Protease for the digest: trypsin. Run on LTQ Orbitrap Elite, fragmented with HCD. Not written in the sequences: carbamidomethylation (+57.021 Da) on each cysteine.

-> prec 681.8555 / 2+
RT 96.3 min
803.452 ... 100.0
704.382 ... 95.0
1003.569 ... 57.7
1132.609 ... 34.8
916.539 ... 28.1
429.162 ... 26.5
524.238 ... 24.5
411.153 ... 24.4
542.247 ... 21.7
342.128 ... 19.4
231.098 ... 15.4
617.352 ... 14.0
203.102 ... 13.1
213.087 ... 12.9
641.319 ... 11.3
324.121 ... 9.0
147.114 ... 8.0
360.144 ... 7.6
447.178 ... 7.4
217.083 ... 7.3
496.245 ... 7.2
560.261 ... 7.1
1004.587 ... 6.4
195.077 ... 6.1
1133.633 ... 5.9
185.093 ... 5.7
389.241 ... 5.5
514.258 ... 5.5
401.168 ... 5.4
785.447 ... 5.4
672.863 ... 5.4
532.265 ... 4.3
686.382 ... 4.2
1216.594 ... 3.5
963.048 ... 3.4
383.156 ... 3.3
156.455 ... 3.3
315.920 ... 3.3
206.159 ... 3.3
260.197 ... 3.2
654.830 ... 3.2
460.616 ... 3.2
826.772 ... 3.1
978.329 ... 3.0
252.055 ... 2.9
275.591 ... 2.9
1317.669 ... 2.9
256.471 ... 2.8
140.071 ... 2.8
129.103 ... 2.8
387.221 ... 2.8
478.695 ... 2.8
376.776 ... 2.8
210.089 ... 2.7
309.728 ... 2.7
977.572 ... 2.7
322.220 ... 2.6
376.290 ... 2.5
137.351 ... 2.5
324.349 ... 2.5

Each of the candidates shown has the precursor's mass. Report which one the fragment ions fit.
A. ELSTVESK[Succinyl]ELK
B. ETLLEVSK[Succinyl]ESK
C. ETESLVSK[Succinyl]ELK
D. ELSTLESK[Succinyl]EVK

Choice C (ETESLVSK[Succinyl]ELK). Looking at matched b and y ions, we get 6 for A, 4 for B, 14 for C and 2 for D.

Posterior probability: 99%
Explained peaks:
147.114,y1
260.197,y2
389.241,y3
617.352,y4
704.382,y5
803.452,y6
916.539,y7
1003.569,y8
1132.609,y9
231.098,b2
360.144,b3
447.178,b4
560.261,b5
1216.594,b10
129.103,y1-H2O
686.382,y5-H2O
785.447,y6-H2O
213.087,b2-H2O
342.128,b3-H2O
429.162,b4-H2O
542.247,b5-H2O
641.319,b6-H2O
203.102,a2
532.265,a5
217.083,ES internal